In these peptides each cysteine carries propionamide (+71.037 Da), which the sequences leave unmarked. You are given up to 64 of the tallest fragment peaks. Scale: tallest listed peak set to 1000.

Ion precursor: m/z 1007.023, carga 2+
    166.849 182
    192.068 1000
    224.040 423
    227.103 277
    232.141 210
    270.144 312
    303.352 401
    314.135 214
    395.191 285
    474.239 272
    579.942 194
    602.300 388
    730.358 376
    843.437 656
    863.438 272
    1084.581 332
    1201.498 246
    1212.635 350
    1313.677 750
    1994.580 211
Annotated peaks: y11 1313.677, y7 843.437, y5 602.300, y6 730.358, y10 1212.635, y9 1084.581, b3-H2O 270.144, PE internal 227.103, y15 2+ 863.438, y4 474.239, PES internal 314.135, y2 232.141
Plausible peptides:
- STVPESVTQQILQQNQGR: firm
Mods: none | Monoisotopic mass: 2012.0287 Da | Share of listed intensity explained: 60% | Bond coverage: 9 of 17 | Protein's organism: Mus musculus | Precursor neutral mass: 2012.031 Da | Order not shown by the fragments: S1-V3, P4-V7, Q10-I11, N15-Q16, G17-R18

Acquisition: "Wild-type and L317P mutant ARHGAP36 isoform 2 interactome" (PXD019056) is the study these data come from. The sample was prepared from Mus musculus. The study asks which proteins preferentially bind active ARHGAP36 isoform 2, a Gli-activating GAP-like protein. NIH-3T3 fibroblasts were retrovirally transduced with LAP-tagged wild-type or inactive L317P mutant ARHGAP36, and interactors were isolated by tandem affinity purification and compared by spectral counting. The enzyme used for digestion was trypsin.